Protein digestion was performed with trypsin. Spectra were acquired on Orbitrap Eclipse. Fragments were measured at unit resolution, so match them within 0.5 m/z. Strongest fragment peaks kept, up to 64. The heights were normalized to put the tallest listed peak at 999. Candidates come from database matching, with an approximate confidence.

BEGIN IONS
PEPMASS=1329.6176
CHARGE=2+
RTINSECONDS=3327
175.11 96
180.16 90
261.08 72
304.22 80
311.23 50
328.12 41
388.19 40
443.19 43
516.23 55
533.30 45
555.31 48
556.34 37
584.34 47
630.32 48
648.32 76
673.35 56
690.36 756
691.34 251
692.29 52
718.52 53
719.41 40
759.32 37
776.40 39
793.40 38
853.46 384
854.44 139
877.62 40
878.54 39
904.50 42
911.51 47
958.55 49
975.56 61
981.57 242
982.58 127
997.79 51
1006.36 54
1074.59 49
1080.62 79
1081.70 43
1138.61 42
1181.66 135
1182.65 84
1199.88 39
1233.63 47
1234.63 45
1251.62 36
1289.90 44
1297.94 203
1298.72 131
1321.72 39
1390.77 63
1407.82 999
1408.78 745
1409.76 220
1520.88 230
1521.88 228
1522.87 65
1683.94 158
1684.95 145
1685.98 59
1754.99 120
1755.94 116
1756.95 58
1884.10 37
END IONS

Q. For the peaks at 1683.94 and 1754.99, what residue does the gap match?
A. gap=71.05; residue=alanine (A); residue mass=71.04

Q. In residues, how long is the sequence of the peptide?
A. Residues: 22.

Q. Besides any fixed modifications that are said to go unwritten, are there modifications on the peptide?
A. Reportable modification: yes; oxidation on M2 and carbamidomethylation on C19.

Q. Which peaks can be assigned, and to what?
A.
ion	m/z
y1	175.11
b2	261.08
y2	304.22
b5-NH3	516.23
b5	533.30
b6-H2O	630.32
b6	648.32
y5-NH3	673.35
y5	690.36
y5 isotope	691.34
b7-NH3	759.32
b7	776.40
y6	853.46
y6 isotope	854.44
b8	904.50
b9-NH3	958.55
b9	975.56
y7	981.57
y7 isotope	982.58
y8	1080.62
y8 isotope	1081.70
b10	1138.61
y9	1181.66
y9 isotope	1182.65
y20++	1199.88
b11-H2O	1233.63
b11	1251.62
y11-NH3	1390.77
y11	1407.82
y11 isotope	1408.78
y12	1520.88
y12 isotope	1521.88
y13	1683.94
y13 isotope	1684.95
y14	1754.99
y14 isotope	1755.94

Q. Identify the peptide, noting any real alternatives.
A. LM(ox)NSADQQAYLPETVKYPC(cam)EER - 0.99

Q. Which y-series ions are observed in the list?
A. y1, y2, y5, y6, y7, y8, y9, y11, y12, y13, y14 and y20.

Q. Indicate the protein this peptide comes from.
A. Uncharacterized protein (TGME49_266630, A0A125YLZ6), residues 493 to 514.